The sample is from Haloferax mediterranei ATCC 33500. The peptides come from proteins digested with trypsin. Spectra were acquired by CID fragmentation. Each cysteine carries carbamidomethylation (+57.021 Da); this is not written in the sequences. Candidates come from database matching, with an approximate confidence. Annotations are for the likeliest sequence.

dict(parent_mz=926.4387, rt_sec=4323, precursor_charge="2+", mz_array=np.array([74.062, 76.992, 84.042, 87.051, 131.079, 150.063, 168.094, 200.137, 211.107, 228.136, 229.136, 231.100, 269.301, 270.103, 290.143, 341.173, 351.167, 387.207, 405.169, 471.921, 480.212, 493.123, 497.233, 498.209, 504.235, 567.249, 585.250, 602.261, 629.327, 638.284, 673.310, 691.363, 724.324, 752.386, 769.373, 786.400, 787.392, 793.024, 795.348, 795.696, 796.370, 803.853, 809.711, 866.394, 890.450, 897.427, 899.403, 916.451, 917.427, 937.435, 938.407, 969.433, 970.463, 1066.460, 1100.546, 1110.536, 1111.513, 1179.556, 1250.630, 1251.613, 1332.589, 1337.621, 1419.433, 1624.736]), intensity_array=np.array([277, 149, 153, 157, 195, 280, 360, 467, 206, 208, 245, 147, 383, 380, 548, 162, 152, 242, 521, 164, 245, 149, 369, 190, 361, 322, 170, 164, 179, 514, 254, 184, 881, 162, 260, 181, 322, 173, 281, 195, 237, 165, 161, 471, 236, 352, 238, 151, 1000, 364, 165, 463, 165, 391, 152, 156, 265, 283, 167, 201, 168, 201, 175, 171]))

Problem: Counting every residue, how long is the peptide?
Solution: Residues: 18.

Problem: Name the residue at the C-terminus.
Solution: R, arginine.

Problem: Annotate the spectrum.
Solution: 290.14 [y2]; 405.17 [y3]; 504.24 [y4]; 724.32 [y6]; 795.35 [y7]; 866.39 [y8]; 937.44 [y9]; 1066.46 [y10]; 1179.56 [y11]; 1337.62 [y13]; 1624.74 [y16]; 228.14 [b2]; 673.31 [b7]; 786.40 [b8]; 803.85 [y16-H2O 2+]; 211.11 [b2-NH3]; 497.23 [b5-H2O]; 498.21 [b5-NH3]; 585.25 [b6-NH3]; 769.37 [b8-NH3]; 897.43 [b9-H2O]; 969.43 [b10-NH3]; 1110.54 [b12-H2O]; 1111.51 [b12-NH3]; 200.14 [a2]; 917.43 [parent-H2O 2+]; 84.04 [immonium E-H2O]

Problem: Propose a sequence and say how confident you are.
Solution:
#1 QVGTESALEAAAGYVDDR: 0.99

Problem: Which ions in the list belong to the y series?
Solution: y2, y3, y4, y6, y7, y8, y9, y10, y11, y13 and y16.

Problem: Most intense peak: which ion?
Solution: m/z 917.427 is assigned as parent-H2O 2+, that is, the whole peptide after loss of water.